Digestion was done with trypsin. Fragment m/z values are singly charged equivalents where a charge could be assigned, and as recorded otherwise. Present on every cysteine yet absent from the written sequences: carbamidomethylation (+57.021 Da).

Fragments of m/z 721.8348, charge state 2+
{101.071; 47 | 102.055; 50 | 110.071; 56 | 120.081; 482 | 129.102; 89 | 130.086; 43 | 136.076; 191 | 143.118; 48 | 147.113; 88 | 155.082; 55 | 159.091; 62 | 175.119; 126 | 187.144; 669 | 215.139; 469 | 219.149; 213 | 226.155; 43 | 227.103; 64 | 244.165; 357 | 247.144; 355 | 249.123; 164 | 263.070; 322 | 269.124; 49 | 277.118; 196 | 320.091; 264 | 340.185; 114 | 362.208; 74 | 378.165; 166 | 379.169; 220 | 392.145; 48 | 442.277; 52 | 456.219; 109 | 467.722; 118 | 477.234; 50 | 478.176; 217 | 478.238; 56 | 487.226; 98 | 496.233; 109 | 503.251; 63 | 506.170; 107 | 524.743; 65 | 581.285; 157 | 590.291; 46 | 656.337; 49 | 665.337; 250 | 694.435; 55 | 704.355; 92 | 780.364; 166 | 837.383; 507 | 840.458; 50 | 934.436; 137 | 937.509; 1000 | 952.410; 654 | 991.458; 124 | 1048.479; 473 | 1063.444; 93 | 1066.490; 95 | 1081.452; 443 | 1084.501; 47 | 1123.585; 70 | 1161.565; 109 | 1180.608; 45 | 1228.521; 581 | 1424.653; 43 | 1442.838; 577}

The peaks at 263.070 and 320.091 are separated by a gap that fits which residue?
They sit 57.021 apart, and that matches glycine (G) (residue mass 57.021).

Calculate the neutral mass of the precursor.
Take the m/z, subtract 1.00728, multiply what remains by 2, and you get 1441.655 Da.

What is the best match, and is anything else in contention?
* M(ox)DGWPALSIHGDK - fairly high

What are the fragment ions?
110.071 [imm H]; 129.102 [y1-H2O]; 130.086 [y1-NH3]; 147.113 [y1]; 159.091 [imm W]; 263.070 [b2]; 320.091 [b3]; 456.219 [y4]; 478.176 [a4]; 506.170 [b4]; 656.337 [y6]; 840.458 [y8]; 937.509 [y9]; 1123.585 [y10]; 1180.608 [y11]

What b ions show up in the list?
b2, b3 and b4.

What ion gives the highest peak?
The peak at m/z 937.509 is assigned to y9, which represents the last 9 residues (PALSIHGDK), charge 1+.

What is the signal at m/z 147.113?
Peak m/z 147.113 -> y1: the last residue (K), charge 1+.

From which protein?
RNA helicase (LOC104220302, A0A1U7W487, Nicotiana sylvestris), residues 495 to 507 (shared; other genes: 4).